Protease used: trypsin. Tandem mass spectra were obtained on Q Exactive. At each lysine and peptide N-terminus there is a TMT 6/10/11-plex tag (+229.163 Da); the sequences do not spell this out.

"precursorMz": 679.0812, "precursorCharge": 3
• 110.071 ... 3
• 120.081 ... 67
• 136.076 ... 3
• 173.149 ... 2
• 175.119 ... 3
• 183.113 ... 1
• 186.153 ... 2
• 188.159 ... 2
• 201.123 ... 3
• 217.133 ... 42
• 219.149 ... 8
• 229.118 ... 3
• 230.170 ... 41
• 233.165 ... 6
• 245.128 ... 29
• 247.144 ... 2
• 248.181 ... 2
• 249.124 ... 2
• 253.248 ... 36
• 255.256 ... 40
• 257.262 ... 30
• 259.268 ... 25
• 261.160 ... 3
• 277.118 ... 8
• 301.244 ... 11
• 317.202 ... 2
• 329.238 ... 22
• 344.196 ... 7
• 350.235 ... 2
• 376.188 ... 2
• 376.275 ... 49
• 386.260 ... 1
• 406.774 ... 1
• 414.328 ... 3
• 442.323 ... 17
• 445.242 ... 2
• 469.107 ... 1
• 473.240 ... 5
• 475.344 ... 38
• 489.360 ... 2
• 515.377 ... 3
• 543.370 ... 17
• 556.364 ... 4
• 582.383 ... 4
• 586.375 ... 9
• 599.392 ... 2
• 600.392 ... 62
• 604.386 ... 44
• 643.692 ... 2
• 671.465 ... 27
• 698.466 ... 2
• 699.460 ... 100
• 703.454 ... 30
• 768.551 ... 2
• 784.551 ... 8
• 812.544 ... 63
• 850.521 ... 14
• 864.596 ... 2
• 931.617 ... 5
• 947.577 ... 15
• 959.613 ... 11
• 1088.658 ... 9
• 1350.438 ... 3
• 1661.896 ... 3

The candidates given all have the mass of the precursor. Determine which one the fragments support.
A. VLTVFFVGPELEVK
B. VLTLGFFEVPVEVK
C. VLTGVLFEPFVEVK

C; VLTGVLFEPFVEVK. Ion types: b and y; matched: 6 for A, 7 for B and 14 for C.

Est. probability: 0.99
Peak labels:
- 120.081: imm F
- 201.123: internal VE-CO
- 217.133: internal PF-CO
- 219.149: internal FV-CO
- 229.118: internal VE
- 230.170: intact tag
- 233.165: internal LF-CO
- 245.128: internal PF
- 247.144: internal FV
- 249.124: internal FE-CO
- 261.160: internal LF
- 277.118: internal FE
- 301.244: a1
- 329.238: b1
- 344.196: internal PFV
- 376.188: internal FVE
- 376.275: y1
- 414.328: a2
- 442.323: b2
- 473.240: internal EPFV
- 475.344: y2
- 515.377: a3
- 543.370: b3
- 582.383: b4-H2O
- 586.375: y3-H2O
- 600.392: b4
- 604.386: y3
- 671.465: a5
- 699.460: b5
- 703.454: y4
- 784.551: a6
- 812.544: b6
- 850.521: y5
- 931.617: a7
- 947.577: y6
- 959.613: b7
- 1088.658: b8